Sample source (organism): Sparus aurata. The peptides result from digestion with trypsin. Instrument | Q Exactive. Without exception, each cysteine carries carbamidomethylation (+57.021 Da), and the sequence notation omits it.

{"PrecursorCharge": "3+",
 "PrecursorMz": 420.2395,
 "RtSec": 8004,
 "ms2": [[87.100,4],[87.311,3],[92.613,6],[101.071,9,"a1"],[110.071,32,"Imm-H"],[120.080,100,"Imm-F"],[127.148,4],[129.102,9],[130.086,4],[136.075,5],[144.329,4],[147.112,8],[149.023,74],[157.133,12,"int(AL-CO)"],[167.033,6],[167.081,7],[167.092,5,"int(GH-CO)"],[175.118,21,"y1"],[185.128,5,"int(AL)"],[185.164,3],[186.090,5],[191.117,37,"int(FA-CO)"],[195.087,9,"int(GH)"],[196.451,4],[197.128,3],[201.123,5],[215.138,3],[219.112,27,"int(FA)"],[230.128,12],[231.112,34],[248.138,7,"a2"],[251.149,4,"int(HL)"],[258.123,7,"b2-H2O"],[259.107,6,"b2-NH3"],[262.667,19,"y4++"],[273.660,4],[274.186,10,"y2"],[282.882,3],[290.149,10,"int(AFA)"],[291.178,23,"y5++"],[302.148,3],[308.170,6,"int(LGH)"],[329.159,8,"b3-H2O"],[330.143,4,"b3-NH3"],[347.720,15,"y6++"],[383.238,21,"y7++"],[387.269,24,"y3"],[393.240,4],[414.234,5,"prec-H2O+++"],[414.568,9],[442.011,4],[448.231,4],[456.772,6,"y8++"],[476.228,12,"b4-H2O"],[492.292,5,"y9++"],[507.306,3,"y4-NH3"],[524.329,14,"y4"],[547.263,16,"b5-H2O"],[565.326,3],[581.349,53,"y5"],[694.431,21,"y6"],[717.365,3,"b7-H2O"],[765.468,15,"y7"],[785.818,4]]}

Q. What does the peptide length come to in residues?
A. A total of 11 residues.

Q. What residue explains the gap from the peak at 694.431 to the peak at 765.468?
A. The step is 71.037; alanine (A) has residue mass 71.037 and matches it.

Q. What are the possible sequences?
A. QFAFALGHLVR - 99%